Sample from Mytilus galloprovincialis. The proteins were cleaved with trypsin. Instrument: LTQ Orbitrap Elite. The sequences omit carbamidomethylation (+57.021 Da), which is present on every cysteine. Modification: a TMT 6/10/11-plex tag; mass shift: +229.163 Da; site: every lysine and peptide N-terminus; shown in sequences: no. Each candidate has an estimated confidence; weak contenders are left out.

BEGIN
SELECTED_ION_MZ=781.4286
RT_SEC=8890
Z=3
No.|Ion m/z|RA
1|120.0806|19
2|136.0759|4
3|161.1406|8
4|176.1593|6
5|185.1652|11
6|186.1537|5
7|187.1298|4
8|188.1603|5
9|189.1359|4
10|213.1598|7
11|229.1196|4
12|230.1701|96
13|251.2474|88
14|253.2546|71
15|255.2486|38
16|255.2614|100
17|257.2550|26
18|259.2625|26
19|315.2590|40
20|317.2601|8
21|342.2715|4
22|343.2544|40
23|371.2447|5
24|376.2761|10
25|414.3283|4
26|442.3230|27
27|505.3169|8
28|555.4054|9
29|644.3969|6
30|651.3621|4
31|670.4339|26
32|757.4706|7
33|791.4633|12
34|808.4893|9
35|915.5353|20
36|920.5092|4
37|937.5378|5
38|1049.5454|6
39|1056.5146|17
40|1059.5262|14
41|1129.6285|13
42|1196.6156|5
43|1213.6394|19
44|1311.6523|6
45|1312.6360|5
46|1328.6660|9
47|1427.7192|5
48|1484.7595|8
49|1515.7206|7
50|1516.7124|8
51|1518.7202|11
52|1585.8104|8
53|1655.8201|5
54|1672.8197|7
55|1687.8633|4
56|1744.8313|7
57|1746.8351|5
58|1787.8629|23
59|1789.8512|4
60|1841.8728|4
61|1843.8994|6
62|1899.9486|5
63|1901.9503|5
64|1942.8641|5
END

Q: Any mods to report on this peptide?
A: Negative.

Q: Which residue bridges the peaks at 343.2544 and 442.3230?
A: It works out to 99.0686, which fits valine (V) (residue mass 99.0684).

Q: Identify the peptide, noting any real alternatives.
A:
#1 IVLDSTGVDFEEFREK | 0.99

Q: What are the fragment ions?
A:
F immonium	120.08
tag ion	230.17
a1	315.26
b1	343.25
y1	376.28
a2	414.33
b2	442.32
y2	505.32
b3	555.41
y3-NH3	644.40
b4	670.43
b5	757.47
y4-NH3	791.46
y4	808.49
b7	915.54
y5-NH3	920.51
y5	937.54
y6-NH3	1049.55
b9	1129.63
y7-NH3	1196.62
y7	1213.64
y8-NH3	1311.65
y8	1328.67
y9	1427.72
y10	1484.76
y11	1585.81
y12-NH3	1655.82
y12	1672.82
y13	1787.86